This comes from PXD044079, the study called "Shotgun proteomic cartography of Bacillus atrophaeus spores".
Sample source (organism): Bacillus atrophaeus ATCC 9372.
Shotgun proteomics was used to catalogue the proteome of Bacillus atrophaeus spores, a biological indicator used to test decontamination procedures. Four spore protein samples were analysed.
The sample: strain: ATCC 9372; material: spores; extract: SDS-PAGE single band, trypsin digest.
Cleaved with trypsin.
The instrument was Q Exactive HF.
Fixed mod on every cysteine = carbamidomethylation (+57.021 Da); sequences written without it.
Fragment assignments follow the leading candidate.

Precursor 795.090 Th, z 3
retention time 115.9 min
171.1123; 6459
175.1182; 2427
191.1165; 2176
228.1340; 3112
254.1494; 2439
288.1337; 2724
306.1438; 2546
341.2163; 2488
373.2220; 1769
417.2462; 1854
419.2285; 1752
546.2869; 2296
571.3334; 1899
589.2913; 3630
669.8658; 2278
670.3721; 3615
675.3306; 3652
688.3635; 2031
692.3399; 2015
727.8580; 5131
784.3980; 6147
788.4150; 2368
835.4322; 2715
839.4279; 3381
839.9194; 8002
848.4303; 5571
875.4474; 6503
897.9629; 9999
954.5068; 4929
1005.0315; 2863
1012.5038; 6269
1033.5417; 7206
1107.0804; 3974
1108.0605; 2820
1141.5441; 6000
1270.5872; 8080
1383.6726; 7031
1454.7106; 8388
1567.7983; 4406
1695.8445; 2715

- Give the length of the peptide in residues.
  The peptide is 21 residues long.

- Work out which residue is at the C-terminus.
  R = arginine.

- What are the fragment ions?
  [(175.1182, "y1 +R"), (417.2462, "y3 +IE"), (546.2869, "y4 +E"), (675.3306, "y5 +E"), (788.4150, "y6 +L"), (875.4474, "y7 +S"), (1012.5038, "y8 +H"), (1141.5441, "y9 +E"), (1270.5872, "y10 +E"), (1383.6726, "y11 +L"), (692.3399, "y11^2"), (1454.7106, "y12 +A"), (727.8580, "y12^2"), (1567.7983, "y13 +L"), (784.3980, "y13^2"), (1695.8445, "y14 +Q"), (848.4303, "y14^2"), (897.9629, "y15^2 +V"), (954.5068, "y16^2 +L"), (1005.0315, "y17^2 +T"), (1033.5417, "y18^2 +G"), (1107.0804, "y19^2 +F"), (171.1123, "b2 +VA"), (839.4279, "y14-18^2"), (839.9194, "y14-17^2"), (228.1340, "VQ internal"), (288.1337, "FGT-18 internal"), (306.1438, "FGT internal"), (341.2163, "LVQ internal"), (419.2285, "FGTL internal")]

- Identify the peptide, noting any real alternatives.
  {"VAFGTLVQLALEEHSLEEIER": "99%"}

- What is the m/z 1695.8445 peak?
  Assignment for m/z 1695.8445: y14, i.e. the last 14 residues (QLALEEHSLEEIER), charge 1+.

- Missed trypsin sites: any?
  No site was missed.

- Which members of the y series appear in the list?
  y1, y3, y4, y5, y6, y7, y8, y9, y10, y11, y12, y13, y14, y15, y16, y17, y18 and y19.

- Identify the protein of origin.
  Glycerol dehydrogenase (gldA, A0ABM5LTC0), residues 311 to 331.